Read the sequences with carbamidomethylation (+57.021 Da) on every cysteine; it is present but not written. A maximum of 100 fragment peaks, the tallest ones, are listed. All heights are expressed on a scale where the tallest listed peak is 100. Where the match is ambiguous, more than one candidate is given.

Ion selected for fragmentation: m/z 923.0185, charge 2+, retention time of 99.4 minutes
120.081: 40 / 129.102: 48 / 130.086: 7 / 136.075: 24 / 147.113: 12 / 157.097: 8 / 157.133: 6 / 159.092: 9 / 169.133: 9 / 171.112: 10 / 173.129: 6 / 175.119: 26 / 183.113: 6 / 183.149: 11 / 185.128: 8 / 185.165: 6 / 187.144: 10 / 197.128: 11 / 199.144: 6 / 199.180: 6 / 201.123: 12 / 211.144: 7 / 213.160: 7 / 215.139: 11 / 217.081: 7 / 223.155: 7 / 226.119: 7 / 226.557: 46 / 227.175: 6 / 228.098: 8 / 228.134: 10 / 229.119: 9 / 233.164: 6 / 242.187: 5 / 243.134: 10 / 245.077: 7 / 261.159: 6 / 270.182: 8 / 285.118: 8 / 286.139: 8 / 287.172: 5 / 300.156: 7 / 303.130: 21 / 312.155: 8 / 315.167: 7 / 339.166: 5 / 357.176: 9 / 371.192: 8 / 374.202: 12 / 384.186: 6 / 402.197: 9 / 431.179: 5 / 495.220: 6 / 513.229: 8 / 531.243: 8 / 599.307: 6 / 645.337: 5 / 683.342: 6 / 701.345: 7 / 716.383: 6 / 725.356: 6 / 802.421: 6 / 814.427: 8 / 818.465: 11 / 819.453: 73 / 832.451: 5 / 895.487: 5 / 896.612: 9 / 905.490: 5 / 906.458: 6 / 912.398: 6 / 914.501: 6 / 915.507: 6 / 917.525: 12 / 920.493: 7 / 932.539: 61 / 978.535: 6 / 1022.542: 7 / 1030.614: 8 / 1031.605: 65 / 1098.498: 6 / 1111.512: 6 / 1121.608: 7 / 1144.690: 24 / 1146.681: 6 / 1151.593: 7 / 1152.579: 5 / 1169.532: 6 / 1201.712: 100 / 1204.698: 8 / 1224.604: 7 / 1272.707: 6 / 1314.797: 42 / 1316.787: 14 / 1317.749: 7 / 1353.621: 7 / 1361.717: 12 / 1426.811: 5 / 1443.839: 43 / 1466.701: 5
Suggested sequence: SSAGVELGLVLPMFGLVR
Match confidence: 99%
Next best: none in contention
Chemical formula: C84H141N21O23S; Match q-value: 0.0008; Protein match: Outer membrane protein/protective antigen OMA87 (Ferpe_1009, H9UC75); Species: Fervidobacterium pennivorans; Stretches of unproven order: S1-G4, P12-V17
Assigned peaks:
175.119 → y1 +R
819.453 → y7
932.539 → y8 +L
1031.605 → y9 +V
1144.690 → y10 +L
1201.712 → y11 +G
1314.797 → y12 +L
1443.839 → y13 +E
303.130 → b4
402.197 → b5 +V
531.243 → b6 +E
701.345 → b8 +LG
814.427 → b9 +L
802.421 → y7-NH3
915.507 → y8-NH3
1426.811 → y13-NH3
228.098 → b3-H2O
285.118 → b4-H2O
384.186 → b5-H2O
513.229 → b6-H2O
683.342 → b8-H2O
895.487 → b10-H2O
374.202 → a5
914.501 → parent-NH3++
129.102 → int GV-CO
157.097 → int GV
171.112 → int LG
183.149 → int LP-CO
185.165 → int LV-CO
201.123 → int VE-CO
211.144 → int LP
213.160 → int LV
215.139 → int EL-CO
228.134 → int AGV
229.119 → int VE
243.134 → int EL
270.182 → int GLV
286.139 → int GVE
300.156 → int ELG
315.167 → int SAGV
357.176 → int AGVE
120.081 → imm F

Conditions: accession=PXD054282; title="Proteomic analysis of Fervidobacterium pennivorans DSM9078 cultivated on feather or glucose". In terms of species, the sample is from Fervidobacterium pennivorans DSM 9078. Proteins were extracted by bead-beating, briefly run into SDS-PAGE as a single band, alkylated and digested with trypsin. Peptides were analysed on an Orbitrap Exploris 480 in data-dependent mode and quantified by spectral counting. Recorded for this sample: strain: DSM 9078; genome: CP003260. Digestion enzyme: trypsin. Spectrometer: Orbitrap Exploris 480.